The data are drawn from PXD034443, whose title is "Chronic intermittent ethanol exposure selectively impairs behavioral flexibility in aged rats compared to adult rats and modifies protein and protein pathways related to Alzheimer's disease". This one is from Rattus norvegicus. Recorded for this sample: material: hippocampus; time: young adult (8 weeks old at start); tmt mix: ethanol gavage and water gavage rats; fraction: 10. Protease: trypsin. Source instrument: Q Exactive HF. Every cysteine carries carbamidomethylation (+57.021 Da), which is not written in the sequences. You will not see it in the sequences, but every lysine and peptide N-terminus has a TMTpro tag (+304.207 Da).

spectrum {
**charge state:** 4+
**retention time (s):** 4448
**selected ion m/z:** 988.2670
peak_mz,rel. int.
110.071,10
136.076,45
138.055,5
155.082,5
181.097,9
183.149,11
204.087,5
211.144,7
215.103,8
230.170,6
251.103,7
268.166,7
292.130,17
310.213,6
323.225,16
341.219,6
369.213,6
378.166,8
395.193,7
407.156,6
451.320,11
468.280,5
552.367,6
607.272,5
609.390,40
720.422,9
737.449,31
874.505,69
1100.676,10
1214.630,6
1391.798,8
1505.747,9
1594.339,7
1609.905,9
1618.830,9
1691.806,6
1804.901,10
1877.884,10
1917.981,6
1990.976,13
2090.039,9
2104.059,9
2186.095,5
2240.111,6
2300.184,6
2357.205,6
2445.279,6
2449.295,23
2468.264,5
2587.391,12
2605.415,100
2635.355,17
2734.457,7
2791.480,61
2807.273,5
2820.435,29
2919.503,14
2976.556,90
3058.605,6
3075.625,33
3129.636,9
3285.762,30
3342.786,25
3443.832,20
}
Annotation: 451.320 y1 | 552.367 y2 | 609.390 y3 | 737.449 y4 | 874.505 y5 | 1100.676 y7 | 1391.798 y9 | 1609.905 y11 | 720.422 y4-NH3 | 2186.095 b18-H2O | 268.166 int(GPI) | 310.213 int(PIV) | 369.213 int(TGPI) | 407.156 int(DYQ) | 110.071 immonium H | 136.076 immonium Y
Putative IDs:
#1 VDYQTGPIVWGEPGTNGQHAFYQLIHQGTK	very likely, 90%
PTMs: only the fixed ones
Formula: C168[13C]14H271N43[15N]4O51
Theoretical neutral mass: 3949.0408 Da
Precursor error: -0.5 ppm
Matched intensity: 28%
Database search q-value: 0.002
Protein match: Glucose-6-phosphate isomerase (Gpi, Q6P6V0)
Residues: 371-400
Neutral mass: 3949.039 Da
Residues the ladder does not order: V1-H19, A20-F21, Y22-Q23